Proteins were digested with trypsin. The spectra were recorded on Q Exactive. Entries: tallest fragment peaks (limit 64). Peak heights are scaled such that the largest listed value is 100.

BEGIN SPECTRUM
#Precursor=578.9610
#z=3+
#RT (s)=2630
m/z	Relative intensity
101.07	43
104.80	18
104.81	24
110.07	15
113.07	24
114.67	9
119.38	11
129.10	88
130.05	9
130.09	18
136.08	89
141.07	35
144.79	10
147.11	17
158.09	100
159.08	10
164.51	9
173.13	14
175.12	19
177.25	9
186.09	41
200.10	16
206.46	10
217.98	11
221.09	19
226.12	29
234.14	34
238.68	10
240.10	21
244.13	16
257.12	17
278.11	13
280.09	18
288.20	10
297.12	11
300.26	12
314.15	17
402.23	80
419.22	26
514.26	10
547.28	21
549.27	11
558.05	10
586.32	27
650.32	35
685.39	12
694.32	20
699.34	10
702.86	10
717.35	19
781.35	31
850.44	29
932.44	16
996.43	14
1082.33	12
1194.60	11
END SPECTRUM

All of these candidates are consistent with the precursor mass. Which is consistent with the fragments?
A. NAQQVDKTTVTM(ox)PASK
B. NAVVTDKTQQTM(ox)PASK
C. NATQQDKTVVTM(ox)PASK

A

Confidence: firm, 99%
Matched peaks:
147.11  y1
234.14  y2
402.23  y4
549.27  y5
650.32  y6
850.44  y8
1194.60  y11
186.09  b2
314.15  b3
129.10  y1-H2O
130.09  y1-NH3
586.32  y6-CH4SO
685.39  y7-CH4SO
702.86  y13-NH3^2
297.12  b3-NH3
158.09  a2
101.07  Imm-Q